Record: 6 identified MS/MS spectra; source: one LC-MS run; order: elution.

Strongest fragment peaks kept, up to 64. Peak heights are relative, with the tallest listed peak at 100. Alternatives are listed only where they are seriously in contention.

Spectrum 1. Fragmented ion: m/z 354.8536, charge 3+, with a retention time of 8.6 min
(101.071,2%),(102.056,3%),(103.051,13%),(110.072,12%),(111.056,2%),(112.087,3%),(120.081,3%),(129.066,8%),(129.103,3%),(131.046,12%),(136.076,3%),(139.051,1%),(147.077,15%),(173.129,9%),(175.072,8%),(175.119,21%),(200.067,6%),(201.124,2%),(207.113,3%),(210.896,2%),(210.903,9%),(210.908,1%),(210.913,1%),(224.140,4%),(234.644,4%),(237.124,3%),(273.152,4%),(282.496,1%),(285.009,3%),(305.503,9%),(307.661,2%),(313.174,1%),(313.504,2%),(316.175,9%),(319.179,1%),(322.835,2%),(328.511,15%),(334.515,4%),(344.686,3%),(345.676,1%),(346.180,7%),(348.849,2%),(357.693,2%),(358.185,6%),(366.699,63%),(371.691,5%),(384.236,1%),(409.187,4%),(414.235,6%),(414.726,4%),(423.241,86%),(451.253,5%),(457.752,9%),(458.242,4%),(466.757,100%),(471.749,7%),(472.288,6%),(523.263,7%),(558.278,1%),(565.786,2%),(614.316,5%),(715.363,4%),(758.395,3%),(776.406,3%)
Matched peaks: 103.05: a(1) | 110.07: immonium H | 112.09: immonium R-NH3 | 131.05: b(1) | 136.08: immonium Y | 173.13: internal SL-CO | 175.12: y(1) | 200.07: b(2)-H2O | 201.12: internal SL | 234.64: y(3)++ | 282.50: y(6)+++ | 307.66: y(4)-NH3++ | 316.18: y(4)++ | 348.85: parent-H2O+++ | 357.69: y(5)-H2O++ | 358.19: y(5)-NH3++ | 366.70: y(5)++ | 414.24: y(6)-H2O++ | 414.73: y(6)-NH3++ | 423.24: y(6)++ | 451.25: y(3)-NH3 | 457.75: y(7)-H2O++ | 458.24: y(7)-NH3++ | 466.76: y(7)++ | 558.28: internal TYHR | 614.32: y(4)-NH3 | 715.36: y(5)-NH3
First choice: (+43.01)-SSLTYHRR, confident, 99%
Modifications: carbamylation on the N-terminus
Theoretical neutral mass: 1061.5366 Da
From protein: Zinc finger protein 765 (ZNF765, Q7L2R6)
Species: Homo sapiens

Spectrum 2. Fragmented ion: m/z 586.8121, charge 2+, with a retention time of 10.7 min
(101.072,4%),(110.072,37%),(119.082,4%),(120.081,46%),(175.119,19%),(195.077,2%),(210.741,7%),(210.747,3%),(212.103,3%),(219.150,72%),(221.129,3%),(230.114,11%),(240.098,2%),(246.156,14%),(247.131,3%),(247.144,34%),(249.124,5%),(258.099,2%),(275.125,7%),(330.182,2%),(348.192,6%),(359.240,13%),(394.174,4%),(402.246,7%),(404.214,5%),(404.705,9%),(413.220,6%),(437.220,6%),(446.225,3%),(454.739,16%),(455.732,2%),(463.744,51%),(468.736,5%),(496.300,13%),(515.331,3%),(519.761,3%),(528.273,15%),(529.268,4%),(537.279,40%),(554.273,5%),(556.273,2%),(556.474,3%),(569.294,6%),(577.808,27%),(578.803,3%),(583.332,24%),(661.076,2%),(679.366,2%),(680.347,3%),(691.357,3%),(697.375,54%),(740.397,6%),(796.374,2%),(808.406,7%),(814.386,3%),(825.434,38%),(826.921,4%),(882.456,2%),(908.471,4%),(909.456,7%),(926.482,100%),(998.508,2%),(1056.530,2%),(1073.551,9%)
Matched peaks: 101.07: immonium Q | 110.07: immonium H | 120.08: immonium F | 175.12: y(1) | 212.10: internal TQ-H2O | 219.15: a(2) | 221.13: internal FT-CO | 230.11: internal TQ | 246.16: y(2) | 247.14: b(2) | 249.12: internal FT | 330.18: b(3)-H2O | 348.19: b(3) | 359.24: y(3) | 404.21: y(7)-H2O++ | 404.71: y(7)-NH3++ | 413.22: y(7)++ | 454.74: y(8)-H2O++ | 463.74: y(8)++ | 496.30: y(4) | 528.27: y(9)-H2O++ | 537.28: y(9)++ | 577.81: parent-H2O++ | 583.33: y(5) | 679.37: y(6)-H2O | 680.35: y(6)-NH3 | 697.38: y(6) | 796.37: b(7)-H2O | 808.41: y(7)-NH3 | 814.39: b(7) | 825.43: y(7) | 908.47: y(8)-H2O | 909.46: b(8)-H2O | 926.48: y(8) | 998.51: b(9) | 1056.53: y(9)-NH3 | 1073.55: y(9)
First choice: VFTQNSHLAR, confident, 99%
Modifications: none
Theoretical neutral mass: 1171.6098 Da
From protein: Zinc finger protein 347 (ZNF347, Q96SE7)
Species: Homo sapiens

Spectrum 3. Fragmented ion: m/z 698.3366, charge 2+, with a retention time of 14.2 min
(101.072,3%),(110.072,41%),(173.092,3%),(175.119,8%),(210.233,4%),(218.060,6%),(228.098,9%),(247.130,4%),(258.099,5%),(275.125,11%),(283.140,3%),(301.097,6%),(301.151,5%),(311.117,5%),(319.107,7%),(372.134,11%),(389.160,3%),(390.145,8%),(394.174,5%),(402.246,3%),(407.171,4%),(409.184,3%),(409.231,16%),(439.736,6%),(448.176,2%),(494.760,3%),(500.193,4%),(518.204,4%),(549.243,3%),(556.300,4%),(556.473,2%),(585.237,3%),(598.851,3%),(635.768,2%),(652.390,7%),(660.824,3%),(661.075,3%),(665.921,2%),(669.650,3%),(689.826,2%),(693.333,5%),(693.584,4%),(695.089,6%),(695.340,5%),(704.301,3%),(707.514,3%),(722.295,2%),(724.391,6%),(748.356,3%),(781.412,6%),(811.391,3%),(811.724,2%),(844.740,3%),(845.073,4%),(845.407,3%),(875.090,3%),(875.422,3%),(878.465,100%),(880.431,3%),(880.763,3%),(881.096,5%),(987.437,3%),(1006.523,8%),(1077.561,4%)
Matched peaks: 101.07: immonium Q | 110.07: immonium H | 173.09: internal TA | 175.12: y(1) | 218.06: b(2) | 283.14: internal QPG | 301.10: b(3)-H2O | 301.15: internal TAQ | 319.11: b(3) | 372.13: b(4)-H2O | 390.15: b(4) | 409.23: y(3) | 439.74: y(8)++ | 500.19: b(5)-H2O | 518.20: b(5) | 556.30: y(4) | 660.82: y(12)-H2O++ | 689.83: parent-NH3++ | 724.39: y(6) | 781.41: y(7) | 878.47: y(8) | 987.44: b(10) | 1006.52: y(9) | 1077.56: y(10)
First choice: GC(+57.02)TAQPGPAFPHR, confident, 99%
Modifications: carbamidomethylation on C2
Theoretical neutral mass: 1394.6514 Da
From protein: EZH inhibitory protein (EZHIP, Q86X51)
Species: Homo sapiens

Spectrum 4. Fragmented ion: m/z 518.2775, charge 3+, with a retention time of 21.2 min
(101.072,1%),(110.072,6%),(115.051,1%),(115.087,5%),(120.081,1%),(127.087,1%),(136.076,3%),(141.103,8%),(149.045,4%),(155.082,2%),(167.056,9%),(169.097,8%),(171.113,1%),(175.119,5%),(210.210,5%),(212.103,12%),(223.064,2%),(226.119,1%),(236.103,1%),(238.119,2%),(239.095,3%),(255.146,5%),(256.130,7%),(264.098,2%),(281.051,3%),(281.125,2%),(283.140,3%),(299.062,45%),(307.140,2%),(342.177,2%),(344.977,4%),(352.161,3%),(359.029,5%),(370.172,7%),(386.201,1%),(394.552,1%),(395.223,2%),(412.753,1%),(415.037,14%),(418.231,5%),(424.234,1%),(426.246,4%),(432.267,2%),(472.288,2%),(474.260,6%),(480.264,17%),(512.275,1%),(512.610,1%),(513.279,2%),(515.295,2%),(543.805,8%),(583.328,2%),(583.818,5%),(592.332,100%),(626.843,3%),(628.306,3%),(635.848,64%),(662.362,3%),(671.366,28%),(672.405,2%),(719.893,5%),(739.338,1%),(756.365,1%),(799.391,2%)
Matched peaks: 101.07: immonium Q | 115.05: b(2) | 127.09: internal GP-CO | 141.10: internal PA-CO | 155.08: internal GP | 169.10: internal PA | 171.11: internal GL | 175.12: y(1) | 212.10: b(3) | 226.12: internal GPA | 238.12: internal PAS-H2O | 255.15: a(4) | 256.13: internal PAS | 283.14: b(4) | 342.18: a(5) | 352.16: b(5)-H2O | 370.17: b(5) | 432.27: y(3) | 480.26: y(14)+++ | 512.28: parent-H2O+++ | 512.61: parent-H2O+++ M+1 | 515.30: y(9)++ | 543.81: y(10)++ | 583.33: y(11)-H2O++ | 583.82: y(11)-NH3++ | 592.33: y(11)++ | 626.84: y(12)-H2O++ | 635.85: y(12)++ | 662.36: y(13)-H2O++ | 671.37: y(13)++ | 719.89: y(14)++
First choice: GGPASPGGLQGLETRR, confident, 99%
Modifications: none
Theoretical neutral mass: 1551.8118 Da
From protein: Holliday junction recognition protein (HJURP, Q8NCD3)
Species: Homo sapiens

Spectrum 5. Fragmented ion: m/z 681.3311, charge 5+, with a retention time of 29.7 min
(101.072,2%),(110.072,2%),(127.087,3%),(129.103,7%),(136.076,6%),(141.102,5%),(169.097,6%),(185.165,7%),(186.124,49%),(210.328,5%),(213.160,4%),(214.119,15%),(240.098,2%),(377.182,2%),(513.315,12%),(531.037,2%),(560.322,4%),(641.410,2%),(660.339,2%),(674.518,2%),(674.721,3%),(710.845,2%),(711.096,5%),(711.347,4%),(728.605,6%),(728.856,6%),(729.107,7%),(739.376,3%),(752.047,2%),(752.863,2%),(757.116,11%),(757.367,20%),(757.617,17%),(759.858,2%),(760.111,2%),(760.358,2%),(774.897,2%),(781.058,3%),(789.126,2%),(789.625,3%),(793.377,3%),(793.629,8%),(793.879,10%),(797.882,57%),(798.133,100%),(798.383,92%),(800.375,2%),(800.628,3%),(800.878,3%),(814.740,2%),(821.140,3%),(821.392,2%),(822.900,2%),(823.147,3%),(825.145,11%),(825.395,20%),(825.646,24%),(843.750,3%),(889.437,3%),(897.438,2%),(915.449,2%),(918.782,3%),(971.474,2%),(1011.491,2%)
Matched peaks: 110.07: immonium H | 136.08: immonium Y | 186.12: a(2) | 214.12: b(2) | 377.18: b(3) | 513.32: y(5) | 641.41: y(6) | 660.34: y(18)+++ | 752.05: y(21)+++ | 781.06: y(22)+++ | 814.74: y(23)+++ | 843.75: y(24)+++ | 889.44: y(25)+++
First choice: NVYNASSHSTSGFASTFREDNSSNSLKPGLAR with an M+1 precursor, fairly confident, 85%
Modifications: none
Theoretical neutral mass: 3400.6032 Da
From protein: Transcription regulator protein BACH2 (BACH2, Q9BYV9)
Species: Homo sapiens

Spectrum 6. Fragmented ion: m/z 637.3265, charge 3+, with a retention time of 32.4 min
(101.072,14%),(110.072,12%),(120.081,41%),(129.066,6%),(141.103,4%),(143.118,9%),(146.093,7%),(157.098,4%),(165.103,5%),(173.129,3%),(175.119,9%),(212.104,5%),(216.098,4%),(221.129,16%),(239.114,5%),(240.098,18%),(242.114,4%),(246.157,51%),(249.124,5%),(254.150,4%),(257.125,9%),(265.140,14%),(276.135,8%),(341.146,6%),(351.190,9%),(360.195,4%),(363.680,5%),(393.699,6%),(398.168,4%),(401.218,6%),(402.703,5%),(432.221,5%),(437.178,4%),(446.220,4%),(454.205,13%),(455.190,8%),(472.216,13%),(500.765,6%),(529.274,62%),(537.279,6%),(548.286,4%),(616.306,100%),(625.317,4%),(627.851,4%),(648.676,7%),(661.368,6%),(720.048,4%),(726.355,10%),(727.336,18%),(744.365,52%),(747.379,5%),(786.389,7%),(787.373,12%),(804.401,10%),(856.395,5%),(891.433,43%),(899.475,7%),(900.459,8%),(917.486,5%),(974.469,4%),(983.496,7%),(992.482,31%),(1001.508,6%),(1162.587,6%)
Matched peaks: 101.07: immonium Q | 120.08: immonium F | 175.12: y(1) | 216.10: internal QS | 221.13: internal TF-CO | 246.16: y(2) | 249.12: internal TF | 265.14: y(5)++ | 276.14: internal FQ | 363.68: y(7)-H2O++ | 432.22: y(4) | 446.22: y(8)++ | 529.27: y(5) | 616.31: y(6) | 726.36: y(7)-H2O | 727.34: y(7)-NH3 | 744.37: y(7) | 891.43: y(8) | 974.47: y(9)-H2O | 992.48: y(9) | 1162.59: y(11)
First choice: IDDKKFGLTFQSPADAR with an M+1 precursor, fairly confident, 90%
Modifications: none
Theoretical neutral mass: 1907.9741 Da
From protein: Sprouty-related, EVH1 domain-containing protein 1 (SPRED1, Q7Z699)
Species: Homo sapiens

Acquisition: Sample from Homo sapiens. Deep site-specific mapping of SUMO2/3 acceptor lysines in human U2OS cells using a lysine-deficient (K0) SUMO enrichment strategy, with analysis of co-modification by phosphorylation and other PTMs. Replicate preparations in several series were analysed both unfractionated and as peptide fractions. Experimental condition: strain: U2OS; material: cells; method: Q Exactive HF; fraction: F5. Enzymatic digestion was performed using trypsin. Ion dissociation was performed by HCD.